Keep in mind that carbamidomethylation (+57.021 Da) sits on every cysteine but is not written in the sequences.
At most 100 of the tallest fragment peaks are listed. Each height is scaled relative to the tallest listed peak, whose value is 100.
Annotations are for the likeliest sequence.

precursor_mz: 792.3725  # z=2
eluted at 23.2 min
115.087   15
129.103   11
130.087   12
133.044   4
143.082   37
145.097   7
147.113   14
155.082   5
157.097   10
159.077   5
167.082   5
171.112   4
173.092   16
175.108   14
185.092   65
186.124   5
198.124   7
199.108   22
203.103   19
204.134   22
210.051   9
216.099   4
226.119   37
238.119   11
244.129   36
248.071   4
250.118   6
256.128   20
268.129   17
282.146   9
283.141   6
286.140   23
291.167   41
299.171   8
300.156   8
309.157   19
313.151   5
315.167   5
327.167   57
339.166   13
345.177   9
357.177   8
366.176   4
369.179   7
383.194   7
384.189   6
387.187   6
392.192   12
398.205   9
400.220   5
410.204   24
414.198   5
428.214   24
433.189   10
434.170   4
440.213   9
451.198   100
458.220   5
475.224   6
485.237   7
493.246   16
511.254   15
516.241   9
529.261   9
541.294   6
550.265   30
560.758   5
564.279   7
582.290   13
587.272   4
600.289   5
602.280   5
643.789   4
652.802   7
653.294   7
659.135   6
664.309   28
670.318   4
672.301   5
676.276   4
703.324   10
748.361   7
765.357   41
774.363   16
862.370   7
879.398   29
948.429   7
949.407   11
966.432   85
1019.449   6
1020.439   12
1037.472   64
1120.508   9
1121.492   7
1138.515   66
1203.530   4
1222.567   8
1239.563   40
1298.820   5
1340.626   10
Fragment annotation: 147.113 y1, 204.134 y2, 291.167 y3, 451.198 y4, 550.265 y5, 664.309 y6, 765.357 y7, 879.398 y8, 966.432 y9, 1037.472 y10, 1138.515 y11, 1239.563 y12, 143.082 b2, 244.129 b3, 345.177 b4, 129.103 y1-H2O, 130.087 y1-NH3, 186.124 y2-H2O, 433.189 y4-H2O, 434.170 y4-NH3, 862.370 y8-NH3, 948.429 y9-H2O, 949.407 y9-NH3, 1019.449 y10-H2O, 1020.439 y10-NH3, 1120.508 y11-H2O, 1121.492 y11-NH3, 560.758 y11-H2O²⁺, 226.119 b3-H2O, 327.167 b4-H2O, 428.214 b5-H2O, 529.261 b6-H2O, 115.087 a2, 145.097 int. AT-CO, 155.082 int. AT-H2O, 159.077 int. AS, 173.092 int. AT, 175.108 int. TT-CO, 185.092 int. TT-H2O, 203.103 int. TT, 216.099 int. NT, 248.071 int. CS, 315.167 int. TNV, 133.044 immonium C(cam)
First choice: AATTTTASNTNVCSGK
Confidence in the match: 0.99
Modifications: only the fixed ones
Formula: C61H106N20O27S
Theoretical neutral mass: 1582.7257 Da
Matched intensity: 68%
Cleavages seen: 14 of 15
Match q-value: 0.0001
Precursor neutral mass: 1582.730 Da

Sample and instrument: The study's record names Caenorhabditis elegans and Homo sapiens. Peptides were produced with trypsin as the protease. Fragment spectra were generated by HCD and measured on Q Exactive HF.